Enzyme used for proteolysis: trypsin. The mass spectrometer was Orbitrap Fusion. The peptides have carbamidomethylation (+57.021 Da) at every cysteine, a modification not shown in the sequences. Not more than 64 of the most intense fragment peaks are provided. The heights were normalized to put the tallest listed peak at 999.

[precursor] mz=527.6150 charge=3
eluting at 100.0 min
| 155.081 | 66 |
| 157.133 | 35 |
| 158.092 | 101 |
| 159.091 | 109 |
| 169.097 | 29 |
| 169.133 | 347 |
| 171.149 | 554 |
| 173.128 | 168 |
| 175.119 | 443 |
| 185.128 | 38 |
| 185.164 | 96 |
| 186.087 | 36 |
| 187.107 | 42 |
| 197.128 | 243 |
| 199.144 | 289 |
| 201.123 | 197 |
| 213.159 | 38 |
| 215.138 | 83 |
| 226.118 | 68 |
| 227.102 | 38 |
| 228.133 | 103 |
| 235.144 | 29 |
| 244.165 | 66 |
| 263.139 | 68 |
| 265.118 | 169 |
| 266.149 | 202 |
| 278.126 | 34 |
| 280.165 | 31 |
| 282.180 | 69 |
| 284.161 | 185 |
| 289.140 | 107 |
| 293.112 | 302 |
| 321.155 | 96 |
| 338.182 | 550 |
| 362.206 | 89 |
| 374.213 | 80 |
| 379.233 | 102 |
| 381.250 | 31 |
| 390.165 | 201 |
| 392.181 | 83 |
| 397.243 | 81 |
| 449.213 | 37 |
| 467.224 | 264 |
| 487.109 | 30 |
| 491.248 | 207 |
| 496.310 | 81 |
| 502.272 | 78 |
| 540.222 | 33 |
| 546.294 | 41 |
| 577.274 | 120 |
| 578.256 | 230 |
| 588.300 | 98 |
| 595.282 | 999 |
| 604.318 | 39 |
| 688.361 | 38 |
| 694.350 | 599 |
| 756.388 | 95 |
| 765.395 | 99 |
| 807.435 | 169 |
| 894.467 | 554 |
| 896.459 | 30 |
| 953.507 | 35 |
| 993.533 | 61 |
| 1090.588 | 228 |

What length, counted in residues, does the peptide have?
Residues: 13.

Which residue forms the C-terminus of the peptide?
R, that is, arginine.

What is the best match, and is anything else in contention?
VVYEPVSLVQEYR
Probability correct: 99%
Other candidates: none

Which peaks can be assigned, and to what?
158.092 y1-NH3, 169.097 internal VS-H2O, 169.133 internal PV-CO, 171.149 a2, 173.128 internal SL-CO, 175.119 y1, 185.164 internal LV-CO, 187.107 internal VS, 197.128 internal PV, 199.144 b2, 201.123 internal SL, 213.159 internal LV, 227.102 internal EP, 228.133 internal VQ, 235.144 internal VY-CO, 263.139 internal VY, 265.118 internal YE-CO, 266.149 internal PVS-H2O, 284.161 internal PVS, 289.140 y4-H2O++, 293.112 internal YE, 321.155 y2-NH3, 338.182 y2, 362.206 b3, 390.165 internal YEP, 392.181 internal VYE, 397.243 internal PVSL, 449.213 y3-H2O, 467.224 y3, 491.248 b4, 496.310 internal PVSLV, 577.274 y4-H2O, 578.256 y4-NH3, 588.300 b5, 595.282 y4, 694.350 y5, 756.388 b7-H2O, 807.435 y6, 894.467 y7, 993.533 y8, 1090.588 y9